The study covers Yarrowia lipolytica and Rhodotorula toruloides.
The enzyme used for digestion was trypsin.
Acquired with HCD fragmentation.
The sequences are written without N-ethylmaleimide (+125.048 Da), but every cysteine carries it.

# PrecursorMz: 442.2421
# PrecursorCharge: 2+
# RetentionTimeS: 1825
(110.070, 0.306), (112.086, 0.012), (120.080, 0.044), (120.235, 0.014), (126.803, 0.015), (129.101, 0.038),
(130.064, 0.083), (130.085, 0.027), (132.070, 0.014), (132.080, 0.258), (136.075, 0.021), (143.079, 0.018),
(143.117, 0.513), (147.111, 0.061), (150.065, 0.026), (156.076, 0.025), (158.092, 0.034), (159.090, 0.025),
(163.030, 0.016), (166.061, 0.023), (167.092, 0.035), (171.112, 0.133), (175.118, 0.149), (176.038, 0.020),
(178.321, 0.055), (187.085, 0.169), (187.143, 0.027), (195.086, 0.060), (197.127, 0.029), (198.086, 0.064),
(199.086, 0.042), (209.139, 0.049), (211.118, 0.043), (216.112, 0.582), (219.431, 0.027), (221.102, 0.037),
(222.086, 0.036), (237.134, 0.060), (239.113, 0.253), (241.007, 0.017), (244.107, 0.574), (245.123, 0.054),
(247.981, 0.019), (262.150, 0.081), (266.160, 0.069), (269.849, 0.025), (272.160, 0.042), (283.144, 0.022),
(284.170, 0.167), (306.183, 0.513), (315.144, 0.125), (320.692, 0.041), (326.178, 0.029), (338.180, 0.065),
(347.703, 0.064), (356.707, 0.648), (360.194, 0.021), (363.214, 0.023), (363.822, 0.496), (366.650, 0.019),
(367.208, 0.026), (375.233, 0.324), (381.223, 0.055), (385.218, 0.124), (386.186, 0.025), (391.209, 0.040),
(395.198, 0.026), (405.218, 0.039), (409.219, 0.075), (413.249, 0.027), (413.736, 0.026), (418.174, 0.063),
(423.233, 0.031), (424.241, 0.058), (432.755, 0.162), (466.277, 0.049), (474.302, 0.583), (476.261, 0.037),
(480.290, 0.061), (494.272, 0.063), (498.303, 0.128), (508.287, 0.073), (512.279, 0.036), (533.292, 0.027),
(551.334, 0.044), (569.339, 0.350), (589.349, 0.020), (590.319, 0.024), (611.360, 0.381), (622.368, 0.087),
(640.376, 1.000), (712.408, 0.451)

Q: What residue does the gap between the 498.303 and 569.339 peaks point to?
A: A gap of 71.036 fits alanine (A), residue mass 71.037.

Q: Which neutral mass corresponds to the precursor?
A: Subtract 1.00728 from the m/z and multiply the result by 2: 882.470 Da.

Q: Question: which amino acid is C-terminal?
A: Residue: lysine (K).

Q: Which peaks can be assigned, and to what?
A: 147.111 is y1 +K, 284.170 is y2 +H, 385.218 is y3 +T, 498.303 is y4 +L, 569.339 is y5 +A, 640.376 is y6 +A, 320.692 is y6++, 413.736 is y7++ +W, 244.107 is b2 +GW, 315.144 is b3 +A, 386.186 is b4 +A, 129.101 is y1-H2O, 130.085 is y1-NH3, 266.160 is y2-H2O, 367.208 is y3-H2O, 480.290 is y4-H2O, 551.334 is y5-H2O, 622.368 is y6-H2O, 405.218 is y7-NH3++, 216.112 is a2, 423.233 is ALTH internal, 110.070 is immonium H, 159.090 is immonium W

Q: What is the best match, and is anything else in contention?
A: GWAALTHK (very strong, 99%)

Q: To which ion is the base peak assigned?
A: m/z 640.376 is due to y6, that is, the last 6 residues (AALTHK), charge 1+.